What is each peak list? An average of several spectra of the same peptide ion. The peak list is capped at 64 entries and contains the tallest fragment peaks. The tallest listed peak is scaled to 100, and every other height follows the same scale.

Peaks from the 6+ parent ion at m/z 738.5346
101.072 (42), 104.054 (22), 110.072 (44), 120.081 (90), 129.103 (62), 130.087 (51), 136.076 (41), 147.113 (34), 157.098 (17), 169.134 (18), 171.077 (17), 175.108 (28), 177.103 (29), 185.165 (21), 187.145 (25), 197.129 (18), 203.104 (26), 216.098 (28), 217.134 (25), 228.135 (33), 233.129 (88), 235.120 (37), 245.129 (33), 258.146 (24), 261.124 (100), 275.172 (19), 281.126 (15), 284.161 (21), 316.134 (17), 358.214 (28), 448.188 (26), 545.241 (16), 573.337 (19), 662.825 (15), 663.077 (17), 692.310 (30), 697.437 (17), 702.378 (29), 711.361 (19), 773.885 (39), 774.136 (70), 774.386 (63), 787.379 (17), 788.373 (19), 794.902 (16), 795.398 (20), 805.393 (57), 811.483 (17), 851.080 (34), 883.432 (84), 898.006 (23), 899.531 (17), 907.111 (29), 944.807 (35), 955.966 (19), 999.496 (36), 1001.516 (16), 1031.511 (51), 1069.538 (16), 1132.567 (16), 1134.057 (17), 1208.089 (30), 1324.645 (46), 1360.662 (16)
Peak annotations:
ion	m/z
Imm-Q	101.072
Imm-M	104.054
Imm-H	110.072
Imm-F	120.081
y1-H2O	129.103
y1-NH3	130.087
Imm-Y	136.076
y1	147.113
a2	175.108
b2	203.104
y2-NH3	258.146
y2	275.172
b3-H2O	316.134
int(PFL)	358.214
b4	448.188
b5	545.241
y5	573.337
b6	692.310
y6	702.378
b7-H2O	787.379
b7-NH3	788.373
y13++	794.902
y13++ iso1	795.398
b7	805.393
y25+++	999.496
y27+++	1069.538
y10	1132.567
y20++	1208.089
y23++	1360.662
Possible peptides:
  TTMNPFLVQSTLPYLAPHFDQIAN(+0.98)HHYRPAFDEGIQQK [85%]
Modified residues: deamidation on N24; Elemental formula: C202H297N53O58S; Theoretical neutral mass: 4425.1641 Da; Share of listed intensity explained: 43%

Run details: The sample originates from Escherichia coli. Which fragmentation method? HCD.